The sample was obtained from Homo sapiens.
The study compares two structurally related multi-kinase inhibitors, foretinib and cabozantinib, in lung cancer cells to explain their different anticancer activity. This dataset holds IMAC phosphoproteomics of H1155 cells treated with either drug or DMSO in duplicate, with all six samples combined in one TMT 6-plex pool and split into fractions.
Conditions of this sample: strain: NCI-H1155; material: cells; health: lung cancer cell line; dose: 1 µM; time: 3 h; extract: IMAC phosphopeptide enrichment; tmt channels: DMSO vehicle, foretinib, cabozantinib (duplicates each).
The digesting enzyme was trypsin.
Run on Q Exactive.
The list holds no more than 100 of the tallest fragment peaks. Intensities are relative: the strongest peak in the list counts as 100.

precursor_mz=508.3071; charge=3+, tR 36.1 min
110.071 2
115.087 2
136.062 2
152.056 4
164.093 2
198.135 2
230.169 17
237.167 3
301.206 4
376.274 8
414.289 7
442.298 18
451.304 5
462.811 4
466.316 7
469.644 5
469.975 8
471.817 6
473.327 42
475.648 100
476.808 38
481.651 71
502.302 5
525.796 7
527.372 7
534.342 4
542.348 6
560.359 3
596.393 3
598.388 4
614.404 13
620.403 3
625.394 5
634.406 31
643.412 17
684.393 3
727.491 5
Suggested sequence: [+229.1629]-ALLSLRS[+79.9663]PK[+229.1629]
ID confidence: near certain, 99%
Error: -3.6 ppm
Share of listed intensity explained: 60%
Backbone bonds with an ion: 8 of 8
Measured neutral mass: 1521.899 Da
Order not shown by the fragments: none
Peak identities:
m/z 230.169: cleaved tag
m/z 237.167: y2 2+
m/z 301.206: b1
m/z 376.274: y1
m/z 414.289: b2
m/z 442.298: b6 2+
m/z 473.327: y2
m/z 475.648: prec-H3PO4 3+
m/z 476.808: b7-H3PO4 2+
m/z 502.302: prec-H2O 3+
m/z 525.796: b7 2+
m/z 527.372: b3
m/z 542.348: y3-H3PO4
m/z 596.393: b4-H2O
m/z 614.404: b4
m/z 727.491: b5